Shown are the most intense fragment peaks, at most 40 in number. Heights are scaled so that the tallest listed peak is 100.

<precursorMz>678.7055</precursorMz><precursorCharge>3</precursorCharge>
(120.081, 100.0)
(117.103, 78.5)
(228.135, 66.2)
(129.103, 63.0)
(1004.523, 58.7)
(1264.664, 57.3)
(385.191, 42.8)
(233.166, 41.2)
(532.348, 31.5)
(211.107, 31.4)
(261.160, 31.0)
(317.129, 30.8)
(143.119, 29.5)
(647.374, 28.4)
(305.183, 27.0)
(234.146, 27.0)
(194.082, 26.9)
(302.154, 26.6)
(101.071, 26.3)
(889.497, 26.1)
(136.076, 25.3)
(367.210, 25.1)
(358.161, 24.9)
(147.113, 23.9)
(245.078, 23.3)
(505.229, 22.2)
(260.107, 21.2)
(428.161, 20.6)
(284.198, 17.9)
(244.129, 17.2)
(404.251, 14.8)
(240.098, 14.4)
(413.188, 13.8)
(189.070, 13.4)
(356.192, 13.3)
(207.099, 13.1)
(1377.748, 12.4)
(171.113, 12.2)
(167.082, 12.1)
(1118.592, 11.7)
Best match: VQQMGIIFIDEIDKVASK, 99%
Modifications: none; Monoisotopic mass: 2033.0867 Da; Mass error: +3.9 ppm; Protein: ATP-dependent protease ATPase subunit HslU (hslU, A0A0B7GV17); Residues: 289-306; Precursor neutral mass: 2033.095 Da; Order not fixed by the main ion series: V1-Q2, M4-I6, F8-I9, E11-I12
Assigned peaks: {"imm. F": 120.08, "b(2)": 228.14, "y(1)-H2O": 129.10, "y(9)": 1004.52, "y(11)": 1264.66, "internal IF-CO": 233.17, "y(5)": 532.35, "b(2)-NH3": 211.11, "internal IF": 261.16, "internal QMG": 317.13, "internal GI-CO": 143.12, "y(6)": 647.37, "y(3)": 305.18, "y(2)": 234.15, "internal MGI": 302.15, "imm. Q": 101.07, "y(8)": 889.50, "internal IDE": 358.16, "y(1)": 147.11, "internal DE": 245.08, "internal FIDE": 505.23, "internal QM": 260.11, "internal GII": 284.20, "internal DK": 244.13, "y(4)": 404.25, "internal MG": 189.07, "b(3)": 356.19, "y(12)": 1377.75, "internal GI": 171.11}

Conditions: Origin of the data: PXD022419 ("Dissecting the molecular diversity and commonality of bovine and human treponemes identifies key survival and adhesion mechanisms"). The sample: material: cell pellet. Digested with trypsin. The spectra were recorded on Q Exactive.